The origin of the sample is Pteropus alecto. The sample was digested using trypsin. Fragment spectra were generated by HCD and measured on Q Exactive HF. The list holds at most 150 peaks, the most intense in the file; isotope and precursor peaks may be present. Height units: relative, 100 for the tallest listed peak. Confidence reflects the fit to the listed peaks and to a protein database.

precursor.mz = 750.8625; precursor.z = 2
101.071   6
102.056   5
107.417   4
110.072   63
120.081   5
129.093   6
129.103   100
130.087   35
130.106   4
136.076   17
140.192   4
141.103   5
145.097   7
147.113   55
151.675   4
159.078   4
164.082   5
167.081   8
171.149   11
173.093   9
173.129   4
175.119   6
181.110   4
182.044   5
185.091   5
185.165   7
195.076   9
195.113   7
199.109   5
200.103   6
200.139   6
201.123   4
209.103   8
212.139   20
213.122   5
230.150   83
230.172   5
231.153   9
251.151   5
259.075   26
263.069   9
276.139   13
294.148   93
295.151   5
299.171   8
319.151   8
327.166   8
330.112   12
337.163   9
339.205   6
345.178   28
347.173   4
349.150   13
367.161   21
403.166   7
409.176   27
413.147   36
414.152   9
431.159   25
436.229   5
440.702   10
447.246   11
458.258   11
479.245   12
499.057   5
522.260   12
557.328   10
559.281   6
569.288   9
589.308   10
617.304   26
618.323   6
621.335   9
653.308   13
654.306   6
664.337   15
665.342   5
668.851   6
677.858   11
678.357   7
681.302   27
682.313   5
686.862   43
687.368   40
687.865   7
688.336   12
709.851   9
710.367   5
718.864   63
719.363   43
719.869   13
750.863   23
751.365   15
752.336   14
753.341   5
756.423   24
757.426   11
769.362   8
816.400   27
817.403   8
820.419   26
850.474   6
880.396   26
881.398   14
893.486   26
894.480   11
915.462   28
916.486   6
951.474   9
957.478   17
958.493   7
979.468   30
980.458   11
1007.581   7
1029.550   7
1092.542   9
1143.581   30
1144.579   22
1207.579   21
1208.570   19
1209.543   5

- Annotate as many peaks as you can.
    101.071 imm(Q)
  110.072 imm(H)
  129.103 y1-H2O
  130.087 y1-NH3
  130.106 y1-H2O+i
  147.113 y1
  195.076 b2-CH4SO
  230.150 y2-CH4SO
  231.153 y2-CH4SO+i
  259.075 b2
  276.139 y2-H2O
  294.148 y2
  295.151 y2+i
  299.171 int. AQV
  330.112 b3
  337.163 int. HAQ
  345.178 y3-CH4SO
  367.161 b4-CH4SO
  403.166 a4
  409.176 y3
  413.147 b4-H2O
  414.152 b4-H2O+i
  431.159 b4
  436.229 int. HAQV
  440.702 b8²⁺
  447.246 y8-CH4SO²⁺
  458.258 y4-CH4SO
  479.245 y8²⁺
  522.260 y4
  557.328 y5-CH4SO
  617.304 b6-CH4SO
  653.308 a6
  654.306 a6+i
  681.302 b6
  718.864 prec-CH4SO²⁺
  719.363 prec-CH4SO²⁺+i
  719.869 prec-CH4SO²⁺+2i
  750.863 prec²⁺
  751.365 prec²⁺+i
  756.423 y7-CH4SO
  757.426 y7-CH4SO+i
  816.400 b8-CH4SO
  817.403 b8-CH4SO+i
  820.419 y7
  880.396 b8
  881.398 b8+i
  893.486 y8-CH4SO
  951.474 a9
  957.478 y8
  979.468 b9
  1092.542 b10
  1143.581 b11-CH4SO
  1144.579 b11-CH4SO+i
  1207.579 b11

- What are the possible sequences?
  1. [Gln->pyro-Glu]-QM[Oxidation]ATLHAQVIDM[Oxidation]K	very strong, 99%

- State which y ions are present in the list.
  y1, y2, y3, y4, y7 and y8.